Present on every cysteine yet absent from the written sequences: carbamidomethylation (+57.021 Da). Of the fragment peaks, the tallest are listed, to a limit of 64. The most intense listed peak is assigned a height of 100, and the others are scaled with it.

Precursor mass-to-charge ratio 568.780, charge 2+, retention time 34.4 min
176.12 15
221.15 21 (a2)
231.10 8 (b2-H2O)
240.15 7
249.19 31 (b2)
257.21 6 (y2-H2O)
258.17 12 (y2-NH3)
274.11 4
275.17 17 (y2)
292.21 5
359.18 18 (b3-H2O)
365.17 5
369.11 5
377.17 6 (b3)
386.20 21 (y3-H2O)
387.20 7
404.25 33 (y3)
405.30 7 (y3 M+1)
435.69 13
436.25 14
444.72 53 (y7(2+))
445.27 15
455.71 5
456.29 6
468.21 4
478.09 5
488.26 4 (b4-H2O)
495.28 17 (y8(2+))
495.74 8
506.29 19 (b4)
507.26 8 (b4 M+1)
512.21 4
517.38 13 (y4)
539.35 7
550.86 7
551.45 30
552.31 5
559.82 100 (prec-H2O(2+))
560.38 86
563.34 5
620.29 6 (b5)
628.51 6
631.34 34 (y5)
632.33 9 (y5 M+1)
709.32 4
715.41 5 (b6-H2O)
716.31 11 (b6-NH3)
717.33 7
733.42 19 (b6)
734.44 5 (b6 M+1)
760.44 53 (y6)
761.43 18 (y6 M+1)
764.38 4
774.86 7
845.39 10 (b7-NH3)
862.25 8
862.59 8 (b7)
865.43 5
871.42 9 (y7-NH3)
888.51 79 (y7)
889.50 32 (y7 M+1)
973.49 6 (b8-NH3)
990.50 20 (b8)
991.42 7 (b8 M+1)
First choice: FTQENLEQK
Estimated confidence: confident, 99%
PTMs: none
Explained intensity: 71%
Backbone bonds with an ion: 8 of 8
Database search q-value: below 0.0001
Protein: Thioredoxin domain-containing protein (AB1Y20_016992, A0AB34IC41)
Location: 70-78
Organism: Prymnesium parvum

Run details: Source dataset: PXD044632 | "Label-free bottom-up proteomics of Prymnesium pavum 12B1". The sample is from Prymnesium parvum. Proteolysis was carried out with trypsin. How were the spectra acquired? On Orbitrap Fusion, using CID. Expect fragment mass errors of up to 0.5 m/z.